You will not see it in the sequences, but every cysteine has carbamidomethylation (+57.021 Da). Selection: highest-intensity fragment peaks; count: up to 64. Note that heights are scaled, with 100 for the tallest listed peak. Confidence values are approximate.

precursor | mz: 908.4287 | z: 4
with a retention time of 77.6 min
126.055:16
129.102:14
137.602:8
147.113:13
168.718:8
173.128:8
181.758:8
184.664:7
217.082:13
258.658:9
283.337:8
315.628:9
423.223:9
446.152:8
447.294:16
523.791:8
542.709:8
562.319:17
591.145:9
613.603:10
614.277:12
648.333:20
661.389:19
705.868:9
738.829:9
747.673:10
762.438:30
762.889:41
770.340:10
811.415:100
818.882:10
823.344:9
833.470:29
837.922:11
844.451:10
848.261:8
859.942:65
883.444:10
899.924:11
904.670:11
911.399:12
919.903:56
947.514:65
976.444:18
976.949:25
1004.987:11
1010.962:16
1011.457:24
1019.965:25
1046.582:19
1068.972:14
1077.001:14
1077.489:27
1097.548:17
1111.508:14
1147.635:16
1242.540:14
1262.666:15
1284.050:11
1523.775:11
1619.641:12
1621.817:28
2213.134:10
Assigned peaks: none made
Proposed sequence: none found
Precursor neutral mass: 3629.686 Da

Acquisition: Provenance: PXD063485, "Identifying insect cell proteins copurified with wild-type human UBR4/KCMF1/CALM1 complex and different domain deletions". The sample derives from Trichoplusia ni. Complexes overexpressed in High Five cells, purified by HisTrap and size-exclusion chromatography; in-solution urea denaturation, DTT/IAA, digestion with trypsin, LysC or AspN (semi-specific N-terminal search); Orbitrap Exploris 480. The sample: strain: High Five cells; material: purified recombinant human UBR4/KCMF1/CALM1 complex with copurified insect proteins; extract: HisTrap affinity and size-exclusion purification. Digestion of the proteins employed trypsin. Setup: Orbitrap Exploris 480, HCD.